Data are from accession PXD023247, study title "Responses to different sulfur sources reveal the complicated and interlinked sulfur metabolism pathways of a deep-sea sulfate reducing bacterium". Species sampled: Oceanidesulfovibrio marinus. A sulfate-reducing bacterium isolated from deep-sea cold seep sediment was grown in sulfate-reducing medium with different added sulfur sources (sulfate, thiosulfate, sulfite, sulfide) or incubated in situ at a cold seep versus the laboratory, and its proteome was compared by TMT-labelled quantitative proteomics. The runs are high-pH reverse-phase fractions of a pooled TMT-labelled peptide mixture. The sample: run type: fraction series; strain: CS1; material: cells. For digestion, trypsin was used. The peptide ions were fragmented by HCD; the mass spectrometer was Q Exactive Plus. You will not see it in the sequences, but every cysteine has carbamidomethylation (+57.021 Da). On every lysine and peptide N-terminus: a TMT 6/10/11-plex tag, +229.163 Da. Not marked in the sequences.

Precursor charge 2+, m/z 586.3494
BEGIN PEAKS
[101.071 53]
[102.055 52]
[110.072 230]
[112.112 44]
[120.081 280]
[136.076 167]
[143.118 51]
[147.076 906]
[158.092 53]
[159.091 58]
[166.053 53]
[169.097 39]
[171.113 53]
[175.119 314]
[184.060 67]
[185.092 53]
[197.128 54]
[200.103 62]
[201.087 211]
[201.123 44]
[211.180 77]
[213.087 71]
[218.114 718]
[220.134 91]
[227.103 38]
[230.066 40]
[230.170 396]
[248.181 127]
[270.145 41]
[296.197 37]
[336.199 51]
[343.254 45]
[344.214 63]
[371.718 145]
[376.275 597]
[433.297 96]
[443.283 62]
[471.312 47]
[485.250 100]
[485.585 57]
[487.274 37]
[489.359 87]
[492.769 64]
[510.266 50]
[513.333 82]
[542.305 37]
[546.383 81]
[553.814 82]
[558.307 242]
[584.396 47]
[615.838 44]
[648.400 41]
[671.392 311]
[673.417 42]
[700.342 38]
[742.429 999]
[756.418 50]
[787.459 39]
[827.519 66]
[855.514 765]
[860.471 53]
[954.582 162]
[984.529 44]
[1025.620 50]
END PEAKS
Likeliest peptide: NVDLALVAQ [99%]
Calculated monoisotopic mass: 1170.6811 Da; Error: +2.7 ppm; Cleavages seen: 8 of 8; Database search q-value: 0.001; From protein: TolC family protein (DQK91_01455, A0A6P1ZLE0); Protein's organism: Oceanidesulfovibrio marinus; Measured neutral mass: 1170.684 Da
Fragment annotation:
y1 147.076
y2 218.114
b1 344.214
b2 443.283
b3 558.307
b4 671.392
b5 742.429
b6 855.514
b7 954.582
b8 1025.620
y2-H2O 200.103
y2-NH3 201.087
a6 827.519
int. VA-CO 143.118
int. VA 171.113
imm Q 101.071
cleaved tag 230.170